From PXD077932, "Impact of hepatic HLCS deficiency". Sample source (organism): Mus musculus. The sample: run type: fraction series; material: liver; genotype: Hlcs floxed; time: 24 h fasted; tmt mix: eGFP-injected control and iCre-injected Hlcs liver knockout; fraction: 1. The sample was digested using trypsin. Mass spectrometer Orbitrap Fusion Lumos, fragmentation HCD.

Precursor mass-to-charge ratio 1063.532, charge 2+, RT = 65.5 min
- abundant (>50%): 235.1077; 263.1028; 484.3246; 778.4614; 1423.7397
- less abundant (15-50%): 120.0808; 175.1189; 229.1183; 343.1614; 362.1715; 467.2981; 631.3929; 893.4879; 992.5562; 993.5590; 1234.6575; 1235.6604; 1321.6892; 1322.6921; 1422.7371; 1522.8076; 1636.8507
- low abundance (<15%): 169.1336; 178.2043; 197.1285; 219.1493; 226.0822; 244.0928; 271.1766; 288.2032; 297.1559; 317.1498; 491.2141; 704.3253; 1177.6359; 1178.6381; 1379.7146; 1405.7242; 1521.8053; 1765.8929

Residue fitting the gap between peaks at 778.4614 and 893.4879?
Observed difference: 115.0265. Matching residue: aspartate (D). Residue mass: 115.0269.

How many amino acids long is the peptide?
The peptide is 19 residues long.

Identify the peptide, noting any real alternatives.
DFVENVTSGNAVDFFPVLR
How sure: 0.99

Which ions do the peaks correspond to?
- y1, 175.1189
- y2, 288.2032
- y4, 484.3246
- y5, 631.3929
- y6, 778.4614
- y7, 893.4879
- y8, 992.5562
- y10, 1177.6359
- y11, 1234.6575
- y12, 1321.6892
- y13, 1422.7371
- y14, 1521.8053
- b2, 263.1028
- b3, 362.1715
- b4, 491.2141
- b6, 704.3253
- y2-NH3, 271.1766
- y4-NH3, 467.2981
- a2, 235.1077
- internal PV-CO, 169.1336
- internal PV, 197.1285
- internal EN-H2O, 226.0822
- internal VE, 229.1183
- internal EN, 244.0928
- internal VEN, 343.1614
- F immonium, 120.0808
- y8 M+1, 993.5590
- y10 M+1, 1178.6381
- y12 M+1, 1322.6921

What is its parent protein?
Cytochrome P450 1A2 (Cyp1a2, P00186), residues 224 to 242.